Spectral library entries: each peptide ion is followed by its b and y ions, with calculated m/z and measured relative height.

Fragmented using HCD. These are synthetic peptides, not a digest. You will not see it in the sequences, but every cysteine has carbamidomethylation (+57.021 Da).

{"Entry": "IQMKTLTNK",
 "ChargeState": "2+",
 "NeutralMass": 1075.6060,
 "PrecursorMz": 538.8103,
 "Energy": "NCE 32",
 "mz": [147.113,242.150,251.146,261.156,352.719,362.203,373.190,418.239,475.287,482.268,501.285,576.335,602.333,704.430,715.417,816.465,835.471,930.508,963.529],
 "intensity": [16.7,64.6,0.7,13.8,2.2,13.9,5.0,6.1,9.9,25.1,1.4,26.7,4.8,28.8,3.5,3.8,100.0,3.6,13.4],
 "ion": ["y1","b2","b4^2","y2","y6^2","y3","b3","y7^2","y4","y8^2","b4","y5","b5","y6","b6","b7","y7","b8","y8"]}

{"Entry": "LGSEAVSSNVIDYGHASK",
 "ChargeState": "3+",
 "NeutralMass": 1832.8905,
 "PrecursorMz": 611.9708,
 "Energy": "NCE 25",
 "mz": [147.113,171.113,234.145,258.145,305.182,331.666,387.187,389.180,442.241,445.722,495.256,499.262,552.278,557.293,595.794,639.310,662.326,688.844,724.362,777.353,788.884,832.400,845.400,860.910,890.437,944.468,989.505,1172.579,1190.580,1277.612],
 "intensity": [14.3,47.5,5.3,21.8,10.4,10.1,18.4,6.0,6.7,23.4,8.3,16.5,7.1,16.0,16.5,77.9,30.1,70.8,86.0,72.9,31.4,51.6,19.5,100.0,68.8,18.7,10.9,6.1,5.1,19.1],
 "ion": ["y1","b2","y2","b3","y3","y6^2","b4","y7^2","y4","y8^2","y9^2","y5","y10^2","b6","y11^2","y12^2","y6","y13^2","y14^2","y7","y15^2","y16^2","b9","y17^2","y8","b10","y9","b12","y11","y12"]}

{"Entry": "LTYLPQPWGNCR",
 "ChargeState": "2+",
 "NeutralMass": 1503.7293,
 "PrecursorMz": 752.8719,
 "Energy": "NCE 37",
 "mz": [175.119,215.139,335.150,378.202,395.177,449.193,491.286,506.214,507.732,692.293,789.346,917.405,1014.457,1127.542,1290.605],
 "intensity": [3.4,8.1,1.9,6.8,4.7,1.7,0.7,8.2,0.5,5.4,55.9,5.3,100.0,7.0,5.0],
 "ion": ["y1","b2","y2","b3","y6^2","y3","b4","y4","y8^2","y5","y6","y7","y8","y9","y10"]}

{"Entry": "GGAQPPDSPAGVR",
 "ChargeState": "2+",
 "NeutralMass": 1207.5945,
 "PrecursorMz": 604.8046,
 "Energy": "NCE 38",
 "mz": [175.119,186.087,314.146,448.235,798.410,895.463,1023.522],
 "intensity": [5.2,14.2,22.5,2.1,9.7,100.0,1.6],
 "ion": ["y1","b3","b4","y9^2","y8","y9","y10"]}

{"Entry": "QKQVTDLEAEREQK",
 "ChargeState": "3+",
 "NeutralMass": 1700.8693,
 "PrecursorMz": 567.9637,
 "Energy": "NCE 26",
 "mz": [147.113,257.161,275.171,280.661,345.182,380.701,385.219,404.214,445.222,471.748,484.288,501.764,559.278,560.315,609.802,649.839,659.336,689.358,700.362,714.360,723.365,760.395,778.389,787.413,889.437,942.489,1002.521,1117.548],
 "intensity": [10.0,9.7,19.0,6.9,1.0,13.1,7.5,1.2,6.6,3.3,1.3,47.2,19.8,3.5,53.7,1.1,51.0,4.7,4.6,20.5,100.0,12.4,6.2,7.5,5.6,1.2,1.6,1.1],
 "ion": ["y1","b2","y2","y4^2","y5^2","y6^2","b3","y3","y7^2","b8^2","b4","y8^2","y9^2","y4","y10^2","b11^2","y11^2","y5","b6","b12^2","y12^2","y6","b13^2","y13^2","y7","b8","y8","y9"]}

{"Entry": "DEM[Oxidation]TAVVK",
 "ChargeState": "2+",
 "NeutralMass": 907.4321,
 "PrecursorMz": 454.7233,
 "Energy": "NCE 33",
 "mz": [147.113,245.077,246.181,332.689,345.250,392.112,397.210,416.287,493.160,517.334,564.197,663.265,664.370,793.412],
 "intensity": [100.0,80.1,87.4,2.5,37.9,17.3,3.3,47.7,6.4,70.9,11.6,5.3,73.2,44.7],
 "ion": ["y1","b2","y2","y6^2","y3","b3","y7^2","y4","b4","y5","b5","b6","y6","y7"]}

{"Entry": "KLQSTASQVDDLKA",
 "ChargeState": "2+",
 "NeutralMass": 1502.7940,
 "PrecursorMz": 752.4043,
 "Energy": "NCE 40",
 "mz": [218.150,242.186,331.234,358.701,370.245,446.261,457.277,558.325,561.288,629.362,660.356,716.394,844.452,875.447,943.521,946.484,1047.532,1058.548,1134.564,1173.575],
 "intensity": [100.0,47.1,19.9,2.4,27.2,9.9,7.8,9.3,11.1,24.1,8.3,13.3,20.0,7.7,4.4,4.2,2.2,4.3,4.5,13.1],
 "ion": ["y2","b2","y3","b7^2","b3","y4","b4","b5","y5","b6","y6","b7","b8","y8","b9","y9","y10","b10","y11","b11"]}

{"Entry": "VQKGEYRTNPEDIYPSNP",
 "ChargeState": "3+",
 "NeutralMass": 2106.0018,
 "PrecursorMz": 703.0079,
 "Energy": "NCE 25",
 "mz": [116.071,228.134,230.114,317.146,356.229,414.198,538.778,542.293,577.262,651.826,705.357,709.339,765.881,847.413,861.458,895.939,939.455,940.445,996.477,1076.548,1302.644,1417.671,1530.755,1693.818],
 "intensity": [40.0,5.8,9.8,1.6,0.4,19.0,0.9,0.8,1.9,1.0,0.7,14.1,40.4,100.0,0.4,3.3,17.9,5.4,41.0,1.2,0.4,1.4,1.9,2.4],
 "ion": ["y1","b2","y2","y3","b3","y4","b9^2","b5","y5","b11^2","b6","b12^2","b13^2","b14^2","b7","b15^2","b16^2","y16^2","b17^2","b9","b11","b12","b13","b14"]}

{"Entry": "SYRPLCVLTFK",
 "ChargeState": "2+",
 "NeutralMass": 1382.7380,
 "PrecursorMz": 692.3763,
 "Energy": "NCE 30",
 "mz": [147.113,251.103,294.181,389.189,395.229,407.204,438.723,489.278,495.266,508.313,545.789,617.341,767.412,777.371,876.440,977.549,989.524,1090.571,1237.640],
 "intensity": [83.3,8.2,100.0,22.0,68.4,35.1,27.1,4.0,18.4,20.3,46.4,5.3,3.4,31.4,76.2,38.9,75.5,97.6,53.2],
 "ion": ["y1","b2","y2","b6^2","y3","b3","b7^2","y8^2","b8^2","y4","b9^2","b5","y6","b6","b7","y8","b8","b9","b10"]}